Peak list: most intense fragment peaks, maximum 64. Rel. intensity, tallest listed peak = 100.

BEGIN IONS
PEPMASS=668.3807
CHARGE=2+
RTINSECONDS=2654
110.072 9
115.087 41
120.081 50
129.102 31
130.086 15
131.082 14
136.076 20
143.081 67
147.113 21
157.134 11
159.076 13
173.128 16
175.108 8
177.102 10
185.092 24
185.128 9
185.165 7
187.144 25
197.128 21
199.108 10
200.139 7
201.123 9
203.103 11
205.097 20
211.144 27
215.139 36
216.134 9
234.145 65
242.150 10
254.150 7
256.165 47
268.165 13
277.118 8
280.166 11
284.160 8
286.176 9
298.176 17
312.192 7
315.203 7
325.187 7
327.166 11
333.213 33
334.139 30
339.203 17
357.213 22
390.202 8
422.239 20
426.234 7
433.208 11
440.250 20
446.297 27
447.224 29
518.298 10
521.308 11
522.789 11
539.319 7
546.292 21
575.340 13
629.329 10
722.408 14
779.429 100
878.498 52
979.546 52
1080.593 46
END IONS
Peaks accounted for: 115.087 is a2+, 120.081 is immonium F, 129.102 is y1-H2O+, 130.086 is y1-NH3+, 143.081 is b2+, 147.113 is y1+, 157.134 is internal-AL-CO, 173.128 is internal-TV-CO, 175.108 is internal-TT-CO, 177.102 is internal-GF-CO, 185.092 is internal-TT-H2O, 185.128 is internal-AL, 187.144 is internal-LT-CO, 197.128 is internal-LT-H2O, 201.123 is internal-TV, 203.103 is internal-TT, 205.097 is internal-GF, 215.139 is internal-LT, 216.134 is y2-H2O+, 234.145 is y2+, 256.165 is b3+, 268.165 is internal-ALT-H2O, 277.118 is internal-FE, 286.176 is internal-ALT, 315.203 is y3-H2O+, 333.213 is y3+, 334.139 is internal-GFE, 339.203 is b4-H2O+, 357.213 is b4+, 390.202 is internal-FEL, 433.208 is internal-VGFE, 440.250 is b5-H2O+, 446.297 is y4+, 447.224 is internal-GFEL, 539.319 is b6-H2O+, 575.340 is y5+, 722.408 is y6+, 779.429 is y7+, 878.498 is y8+, 979.546 is y9+, 1080.593 is y10+
Top candidate: AALTTVGFELVSK
Posterior probability: 99%
Modified residues: none | Theoretical neutral mass: 1334.7446 Da | Mass error: +1.7 ppm | Intensity explained: 79% | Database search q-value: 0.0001 | Species: Coprothermobacter proteolyticus | Measured neutral mass: 1334.747 Da | Order taken from the database: none

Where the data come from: Experimental condition: organism: SEM1b microbial consortium (Ruminiclostridium thermocellum, Coprothermobacter proteolyticus, Methanothermobacter thermautotrophicus and others); material: cells from culture; medium: spruce cellulose medium; time: 23 h. Protease: trypsin. The measurements used Q Exactive as the mass spectrometer and HCD for fragmentation.